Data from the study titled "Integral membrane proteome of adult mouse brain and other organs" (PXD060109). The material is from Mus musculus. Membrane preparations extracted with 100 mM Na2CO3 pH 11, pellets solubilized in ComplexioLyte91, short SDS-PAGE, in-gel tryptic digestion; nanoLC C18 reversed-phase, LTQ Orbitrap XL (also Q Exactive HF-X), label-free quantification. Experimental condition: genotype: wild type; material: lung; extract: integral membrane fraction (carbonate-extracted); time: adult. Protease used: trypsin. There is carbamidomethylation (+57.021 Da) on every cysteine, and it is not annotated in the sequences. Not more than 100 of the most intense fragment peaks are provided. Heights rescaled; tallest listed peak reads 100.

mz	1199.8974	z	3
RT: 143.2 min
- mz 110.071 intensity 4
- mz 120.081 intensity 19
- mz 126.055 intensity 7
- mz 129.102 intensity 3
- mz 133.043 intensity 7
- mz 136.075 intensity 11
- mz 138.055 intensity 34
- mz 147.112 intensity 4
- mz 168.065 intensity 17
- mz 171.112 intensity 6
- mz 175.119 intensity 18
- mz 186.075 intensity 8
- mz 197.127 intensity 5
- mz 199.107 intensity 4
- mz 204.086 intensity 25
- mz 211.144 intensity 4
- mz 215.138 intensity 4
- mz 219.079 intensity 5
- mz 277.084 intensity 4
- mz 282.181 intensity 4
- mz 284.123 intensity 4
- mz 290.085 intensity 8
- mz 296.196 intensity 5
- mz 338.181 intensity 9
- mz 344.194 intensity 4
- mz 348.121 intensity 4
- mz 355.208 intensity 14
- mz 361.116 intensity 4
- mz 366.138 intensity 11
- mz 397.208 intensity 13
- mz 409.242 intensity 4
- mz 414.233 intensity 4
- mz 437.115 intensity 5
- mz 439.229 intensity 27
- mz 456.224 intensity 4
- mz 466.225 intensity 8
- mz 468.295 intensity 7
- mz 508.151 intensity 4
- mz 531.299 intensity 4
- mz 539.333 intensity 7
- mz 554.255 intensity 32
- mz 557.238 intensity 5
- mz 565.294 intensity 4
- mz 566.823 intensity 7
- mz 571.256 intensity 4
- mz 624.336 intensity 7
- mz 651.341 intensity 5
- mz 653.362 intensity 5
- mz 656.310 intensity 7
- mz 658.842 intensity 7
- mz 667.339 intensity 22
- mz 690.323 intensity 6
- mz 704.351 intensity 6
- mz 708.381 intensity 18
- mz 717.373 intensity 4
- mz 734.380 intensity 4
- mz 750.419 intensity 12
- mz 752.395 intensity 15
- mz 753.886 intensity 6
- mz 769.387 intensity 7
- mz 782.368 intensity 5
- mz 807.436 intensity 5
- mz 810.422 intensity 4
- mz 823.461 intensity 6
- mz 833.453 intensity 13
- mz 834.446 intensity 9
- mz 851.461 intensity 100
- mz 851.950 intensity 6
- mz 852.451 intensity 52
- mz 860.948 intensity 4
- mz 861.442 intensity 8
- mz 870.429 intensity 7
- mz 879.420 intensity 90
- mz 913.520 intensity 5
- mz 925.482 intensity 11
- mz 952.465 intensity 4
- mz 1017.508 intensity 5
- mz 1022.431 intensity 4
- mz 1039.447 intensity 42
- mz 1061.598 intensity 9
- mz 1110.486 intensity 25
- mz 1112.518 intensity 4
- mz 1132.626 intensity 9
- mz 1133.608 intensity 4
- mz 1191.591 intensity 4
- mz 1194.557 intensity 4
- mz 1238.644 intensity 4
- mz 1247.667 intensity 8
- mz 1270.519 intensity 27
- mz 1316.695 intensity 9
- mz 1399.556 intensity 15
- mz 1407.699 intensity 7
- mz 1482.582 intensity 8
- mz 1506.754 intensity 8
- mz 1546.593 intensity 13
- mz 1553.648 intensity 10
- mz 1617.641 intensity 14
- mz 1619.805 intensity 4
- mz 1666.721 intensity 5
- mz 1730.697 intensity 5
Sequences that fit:
#1 TPPLGSAQVPLADCVLTFLAM[+15.9949]ECACPDIDTYR [99%]
Mods: oxidation on M21
Molecular formula: C155H245N39O51S4
Calculated mass: 3596.6659 Da
Error: +1.2 ppm
Share of listed intensity explained: 60%
Bond coverage: 24 of 31
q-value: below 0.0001
Protein match: Indolethylamine N-methyltransferase (Inmt, P40936)
Measured neutral mass: 3596.670 Da
Assigned peaks:
- imm. F, 120.081
- imm. C(cam), 133.043
- imm. Y, 136.075
- a2, 171.112
- y1, 175.119
- internal VP, 197.127
- b2, 199.107
- internal PL, 211.144
- internal LT, 215.138
- internal AM[+15.9949], 219.079
- internal M[+15.9949]E, 277.084
- internal PLA, 282.181
- y2, 338.181
- internal AM[+15.9949]E, 348.121
- internal ECA, 361.116
- internal PLAD, 397.208
- b4, 409.242
- internal M[+15.9949]EC, 437.115
- y3, 439.229
- internal AM[+15.9949]EC, 508.151
- y4, 554.255
- internal PLADC, 557.238
- b7, 624.336
- internal PLADCV, 656.310
- y5, 667.339
- b8-H2O, 734.380
- b8, 752.395
- y6, 782.368
- a9, 823.461
- b9-H2O, 833.453
- b9-NH3, 834.446
- b9, 851.461
- y7, 879.420
- y8-NH3, 1022.431
- y8, 1039.447
- b11, 1061.598
- y9, 1110.486
- b12, 1132.626
- b13, 1247.667
- y10, 1270.519
- y11, 1399.556
- b14, 1407.699
- b15, 1506.754
- y12, 1546.593
- y13, 1617.641
- y14-CH4SO, 1666.721
- y14, 1730.697